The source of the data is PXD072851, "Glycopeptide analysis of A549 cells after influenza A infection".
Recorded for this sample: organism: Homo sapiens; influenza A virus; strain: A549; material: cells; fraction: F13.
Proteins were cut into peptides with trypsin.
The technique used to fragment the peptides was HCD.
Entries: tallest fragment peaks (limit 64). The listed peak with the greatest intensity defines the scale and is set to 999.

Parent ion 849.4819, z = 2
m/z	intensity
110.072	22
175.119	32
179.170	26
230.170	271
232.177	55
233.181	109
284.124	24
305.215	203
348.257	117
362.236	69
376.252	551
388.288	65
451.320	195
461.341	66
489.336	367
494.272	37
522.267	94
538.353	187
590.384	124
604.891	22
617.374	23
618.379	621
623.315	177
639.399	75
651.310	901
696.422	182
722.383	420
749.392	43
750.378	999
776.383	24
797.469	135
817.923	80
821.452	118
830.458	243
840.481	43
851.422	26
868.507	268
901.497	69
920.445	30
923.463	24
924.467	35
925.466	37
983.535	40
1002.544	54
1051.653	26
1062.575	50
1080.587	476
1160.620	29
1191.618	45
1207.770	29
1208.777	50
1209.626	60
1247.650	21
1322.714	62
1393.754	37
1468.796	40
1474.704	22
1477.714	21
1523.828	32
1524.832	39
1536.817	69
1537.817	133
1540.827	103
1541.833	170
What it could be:
- (+304.21)-ALEPDATGTSK(+304.21) (confidence 99%)
PTMs: a TMTpro tag on the N-terminus and a TMTpro tag on K11
Formula: C61[13C]14H126N14[15N]4O25
Calculated mass: 1696.9493 Da
Bonds covered: 10 of 10
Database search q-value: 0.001
Measured neutral mass: 1696.949 Da
Fragment annotation:
mz,ion
618.379,b3
376.252,b1
1080.587,y8
489.336,b2
868.507,y6
830.458,b5
305.215,tag ion
451.320,y1
538.353,y2
696.422,y4
797.469,y5
590.384,a3
348.257,a1
639.399,y3
901.497,b6
461.341,a2
1322.714,y10
1209.626,y9
1002.544,b7
1062.575,y8-H2O
1191.618,y9-H2O
840.481,precursor-H2O²⁺
983.535,y7
1160.620,b9
284.124,internal PDA
1247.650,b10